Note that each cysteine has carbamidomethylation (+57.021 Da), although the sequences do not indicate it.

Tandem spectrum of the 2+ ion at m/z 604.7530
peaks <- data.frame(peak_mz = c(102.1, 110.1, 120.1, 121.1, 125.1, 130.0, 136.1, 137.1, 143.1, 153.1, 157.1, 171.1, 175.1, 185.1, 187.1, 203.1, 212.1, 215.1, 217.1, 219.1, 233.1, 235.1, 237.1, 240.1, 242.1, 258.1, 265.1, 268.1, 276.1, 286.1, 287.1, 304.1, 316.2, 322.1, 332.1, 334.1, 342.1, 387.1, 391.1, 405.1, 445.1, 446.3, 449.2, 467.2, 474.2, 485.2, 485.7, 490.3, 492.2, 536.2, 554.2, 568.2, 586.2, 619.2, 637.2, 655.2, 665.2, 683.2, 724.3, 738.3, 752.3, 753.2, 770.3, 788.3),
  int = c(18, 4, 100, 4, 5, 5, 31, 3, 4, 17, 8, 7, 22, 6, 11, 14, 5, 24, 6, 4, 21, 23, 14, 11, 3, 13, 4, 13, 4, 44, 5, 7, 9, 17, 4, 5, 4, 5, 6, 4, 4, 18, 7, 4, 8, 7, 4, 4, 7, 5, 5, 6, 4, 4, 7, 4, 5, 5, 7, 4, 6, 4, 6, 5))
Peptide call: none found

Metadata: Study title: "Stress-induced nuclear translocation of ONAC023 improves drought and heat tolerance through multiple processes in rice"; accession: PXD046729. Taxonomy: Oryza sativa. The measurements were made on LTQ Orbitrap Velos. The fragment scans are low resolution (about ±0.5 m/z).